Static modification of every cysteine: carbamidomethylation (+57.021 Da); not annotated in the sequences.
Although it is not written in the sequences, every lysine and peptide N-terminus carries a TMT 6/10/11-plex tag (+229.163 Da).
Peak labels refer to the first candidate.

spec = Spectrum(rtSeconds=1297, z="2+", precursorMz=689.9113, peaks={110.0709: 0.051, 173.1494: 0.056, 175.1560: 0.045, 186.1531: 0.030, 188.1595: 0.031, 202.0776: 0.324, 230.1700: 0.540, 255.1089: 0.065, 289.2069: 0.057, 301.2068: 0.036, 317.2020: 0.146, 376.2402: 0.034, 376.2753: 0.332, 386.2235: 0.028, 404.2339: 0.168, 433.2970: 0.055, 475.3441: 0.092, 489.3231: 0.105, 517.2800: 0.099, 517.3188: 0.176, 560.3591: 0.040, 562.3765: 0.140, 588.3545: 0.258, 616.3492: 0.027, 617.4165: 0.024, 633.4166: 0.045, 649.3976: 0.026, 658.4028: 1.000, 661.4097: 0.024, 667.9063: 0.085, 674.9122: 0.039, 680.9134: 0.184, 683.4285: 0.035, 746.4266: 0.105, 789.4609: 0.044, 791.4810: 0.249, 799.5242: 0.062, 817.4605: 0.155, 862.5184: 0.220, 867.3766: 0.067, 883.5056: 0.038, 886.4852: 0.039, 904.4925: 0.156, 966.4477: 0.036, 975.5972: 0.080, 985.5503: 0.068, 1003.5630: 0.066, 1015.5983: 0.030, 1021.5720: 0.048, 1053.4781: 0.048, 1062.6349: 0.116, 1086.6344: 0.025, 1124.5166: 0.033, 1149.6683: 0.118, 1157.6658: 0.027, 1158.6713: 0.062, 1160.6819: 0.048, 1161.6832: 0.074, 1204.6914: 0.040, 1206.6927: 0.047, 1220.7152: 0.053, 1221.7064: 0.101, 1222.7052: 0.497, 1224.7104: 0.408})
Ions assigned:
* 376.2753 = y1 +K
* 475.3441 = y2 +V
* 633.4166 = y4 +TG
* 791.4810 = y6 +TG
* 862.5184 = y7 +A
* 975.5972 = y8 +L
* 1062.6349 = y9 +S
* 317.2020 = b1 +S
* 404.2339 = b2 +S
* 517.3188 = b3 +L
* 588.3545 = b4 +A
* 746.4266 = b6 +TG
* 904.4925 = b8 +TG
* 1003.5630 = b9 +V
* 386.2235 = b2-H2O
* 886.4852 = b8-H2O
* 985.5503 = b9-H2O
* 289.2069 = a1
* 376.2402 = a2
* 489.3231 = a3
* 560.3591 = a4
* 680.9134 = prec-H2O++
* 230.1700 = cleaved tag
Proposed peptides:
#1 SSLATGTGVK (90%)
Formula: C54[13C]8H109N13[15N]2O19
Monoisotopic mass: 1377.8233 Da
Backbone bonds with an ion: 7 of 9
Protein: T9SS type A sorting domain-containing protein (EU348_15750, A0A411DQD8)
Protein positions: 627-636
Measured neutral mass: 1377.808 Da
Specificity: one end was not made by the enzyme
Stretches of unproven order: T5-G6, T7-G8

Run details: Derived from Chryseobacterium sp. P567. Digestion protease: trypsin. Peptides were fragmented with HCD and the spectra were recorded on Orbitrap Exploris 480.